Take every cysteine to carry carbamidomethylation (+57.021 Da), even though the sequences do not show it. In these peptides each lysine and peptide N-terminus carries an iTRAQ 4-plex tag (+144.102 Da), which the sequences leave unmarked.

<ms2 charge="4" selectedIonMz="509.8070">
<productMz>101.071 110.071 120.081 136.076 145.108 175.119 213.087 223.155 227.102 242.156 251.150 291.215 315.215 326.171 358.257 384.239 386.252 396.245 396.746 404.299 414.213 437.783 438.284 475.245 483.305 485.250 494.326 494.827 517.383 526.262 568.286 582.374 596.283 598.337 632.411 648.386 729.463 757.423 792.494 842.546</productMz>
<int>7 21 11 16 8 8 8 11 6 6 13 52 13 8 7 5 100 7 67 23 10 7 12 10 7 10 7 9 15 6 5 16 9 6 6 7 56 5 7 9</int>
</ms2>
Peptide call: GLAPVQAYLHIPDIIK
P(correct): 99%
Modified residues: only the fixed ones
Chemical formula: C91[13C]6H158N22[15N]2O23
Mass error: -4.2 ppm
Share of listed intensity explained: 68%
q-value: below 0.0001
Residues the ladder does not order: G1-L2, Q6-H10
Peak labels: 101.071 imm(Q), 110.071 imm(H), 136.076 imm(Y), 145.108 intact tag, 213.087 internal-PD, 223.155 internal-LH-CO, 251.150 internal-LH, 291.215 y1, 315.215 b2, 326.171 internal-IPD, 358.257 a3, 386.252 b3, 404.299 y2, 414.213 internal-YLH, 483.305 b4, 485.250 internal-AYLH, 517.383 y3, 582.374 b5, 632.411 y4, 729.463 y5, 842.546 y6

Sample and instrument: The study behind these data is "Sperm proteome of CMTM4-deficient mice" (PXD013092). The sample material stems from Mus musculus. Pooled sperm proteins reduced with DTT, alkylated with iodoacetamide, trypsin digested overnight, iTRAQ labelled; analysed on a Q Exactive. Conditions of this sample: material: sperm; itraq mix: Cmtm4 knockout and wild type. Digestion enzyme: trypsin. Acquisition instrument: Q Exactive.